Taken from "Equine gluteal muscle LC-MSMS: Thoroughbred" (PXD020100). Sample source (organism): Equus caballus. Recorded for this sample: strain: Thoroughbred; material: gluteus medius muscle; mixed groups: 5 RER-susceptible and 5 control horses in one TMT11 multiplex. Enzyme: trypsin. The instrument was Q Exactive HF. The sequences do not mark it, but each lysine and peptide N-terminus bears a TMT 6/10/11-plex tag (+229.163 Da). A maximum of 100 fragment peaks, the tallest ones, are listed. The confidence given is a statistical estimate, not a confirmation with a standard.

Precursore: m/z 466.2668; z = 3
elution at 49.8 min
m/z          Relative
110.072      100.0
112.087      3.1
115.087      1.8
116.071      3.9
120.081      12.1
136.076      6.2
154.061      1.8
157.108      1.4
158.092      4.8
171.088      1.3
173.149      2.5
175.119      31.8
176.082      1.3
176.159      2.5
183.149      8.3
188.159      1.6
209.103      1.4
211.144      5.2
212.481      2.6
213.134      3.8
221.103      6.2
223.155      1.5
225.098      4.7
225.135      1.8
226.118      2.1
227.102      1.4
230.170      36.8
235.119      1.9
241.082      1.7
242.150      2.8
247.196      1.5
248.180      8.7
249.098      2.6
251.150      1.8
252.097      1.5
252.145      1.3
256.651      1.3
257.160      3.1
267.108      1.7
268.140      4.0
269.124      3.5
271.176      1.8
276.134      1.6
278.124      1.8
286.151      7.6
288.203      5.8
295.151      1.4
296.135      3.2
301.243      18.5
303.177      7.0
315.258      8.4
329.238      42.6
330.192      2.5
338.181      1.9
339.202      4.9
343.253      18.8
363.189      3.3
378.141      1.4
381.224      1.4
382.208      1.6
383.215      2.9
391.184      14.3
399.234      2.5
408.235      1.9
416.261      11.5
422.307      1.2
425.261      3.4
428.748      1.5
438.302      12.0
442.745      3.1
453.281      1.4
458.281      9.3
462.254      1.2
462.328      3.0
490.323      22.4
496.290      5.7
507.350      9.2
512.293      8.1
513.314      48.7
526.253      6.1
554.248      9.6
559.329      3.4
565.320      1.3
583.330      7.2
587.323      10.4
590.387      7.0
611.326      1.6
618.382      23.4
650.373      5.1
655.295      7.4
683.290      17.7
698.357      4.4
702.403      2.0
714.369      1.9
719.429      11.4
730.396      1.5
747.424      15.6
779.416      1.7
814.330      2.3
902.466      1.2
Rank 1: IFQEHPLQR (confidence 99%)
PTMs: only the fixed ones
Formula: C61[13C]4H102N17[15N]O16
Calculated monoisotopic mass: 1395.7826 Da
Share of listed intensity explained: 58%
Backbone bonds with an ion: 8 of 8
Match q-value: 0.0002
Organism: Equus caballus
Residues whose order the peaks leave open: none
Peak labels:
175.12,y1+
303.18,y2+
416.26,y3+
513.31,y4+
257.16,y4++
650.37,y5+
779.42,y6+
343.25,b1+
490.32,b2+
618.38,b3+
747.42,b4+
442.75,b5++
157.11,y1-H2O+
158.09,y1-NH3+
286.15,y2-NH3+
399.23,y3-NH3+
496.29,y4-NH3+
730.40,b4-NH3+
315.26,a1+
462.33,a2+
590.39,a3+
719.43,a4+
183.15,internal-PL-CO
211.14,internal-PL
235.12,internal-HP
242.15,internal-LQ
249.10,internal-EH-H2O
267.11,internal-EH
276.13,internal-FQ
339.20,internal-PLQ
110.07,imm. H
112.09,imm. R-NH3
120.08,imm. F
230.17,intact tag